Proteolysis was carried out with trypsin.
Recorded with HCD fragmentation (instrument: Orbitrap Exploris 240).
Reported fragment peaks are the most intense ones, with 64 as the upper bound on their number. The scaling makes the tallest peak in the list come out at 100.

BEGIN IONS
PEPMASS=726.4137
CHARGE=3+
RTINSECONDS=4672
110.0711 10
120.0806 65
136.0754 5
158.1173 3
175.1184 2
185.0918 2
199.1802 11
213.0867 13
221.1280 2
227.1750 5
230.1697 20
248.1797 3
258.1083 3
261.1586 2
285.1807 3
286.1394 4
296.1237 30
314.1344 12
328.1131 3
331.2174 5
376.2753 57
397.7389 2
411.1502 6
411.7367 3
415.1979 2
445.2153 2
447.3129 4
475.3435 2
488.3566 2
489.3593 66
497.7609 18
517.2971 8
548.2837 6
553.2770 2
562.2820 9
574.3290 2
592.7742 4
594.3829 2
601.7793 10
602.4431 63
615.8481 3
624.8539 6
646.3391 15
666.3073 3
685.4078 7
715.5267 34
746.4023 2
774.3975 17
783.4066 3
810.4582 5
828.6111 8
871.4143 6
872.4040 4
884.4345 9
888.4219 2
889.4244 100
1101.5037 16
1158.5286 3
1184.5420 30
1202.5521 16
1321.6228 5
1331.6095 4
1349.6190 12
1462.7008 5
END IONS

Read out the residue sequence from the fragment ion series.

A neutral mass of 2176.219 Da follows from the precursor at m/z 726.4137 with charge 3+.

y ladder as read from the C-terminus, with water plus a proton (19.018) as the base:
y1 376.2753: +357.2575 = K(+229.16)
y2 489.3593: +113.0840 = L/I
y3 602.4431: +113.0838 = L/I
y4 715.5267: +113.0836 = L/I
y5 828.6111: +113.0844 = L/I
Final y -> MH+: 1348.62 = a gap of unknown composition

b-ion series, N-terminus onward, starting at 1.007 (a proton):
b1 331.2174: +330.2101 = T with the terminal +229.16
b2 517.2971: +186.0797 = W
b3 646.3391: +129.0420 = E
b4 774.3975: +128.0584 = Q
b5 889.4244: +115.0269 = D
b7 1101.5037: +212.0793 = tentatively D + P, order unknown
b8 1202.5521: +101.0484 = T
b9 1349.6190: +147.0669 = F
b10 1462.7008: +113.0818 = L/I

Result: (tmt)-TWEQD(212.0793 Da)TFLLLLK(tmt), incomplete where a mass is shown. Leu and Ile weigh the same, so both are written L.

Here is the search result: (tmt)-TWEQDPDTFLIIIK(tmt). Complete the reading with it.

PD weighs 212.080, for the gap of 212.0793.
Its calculated mass is 2176.219 Da, and the precursor gives 2176.219.

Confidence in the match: 0.99
Fragment assignments: 120.08 F immonium, 185.09 internal-DP-CO, 199.18 internal-LI-CO, 213.09 internal-DP, 227.18 internal-LI, 230.17 whole tag, 258.11 internal-EQ, 261.16 internal-FL, 296.12 internal-PDT-H2O, 314.13 internal-PDT, 328.11 internal-DPD, 331.22 b1, 376.28 y1, 489.36 y2, 517.30 b2, 602.44 y3, 646.34 b3, 715.53 y4, 746.40 a4, 774.40 b4, 828.61 y5, 871.41 b5-H2O, 872.40 b5-NH3, 889.42 b5, 1101.50 b7, 1184.54 b8-H2O, 1202.55 b8, 1321.62 a9, 1331.61 b9-H2O, 1349.62 b9, 1462.70 b10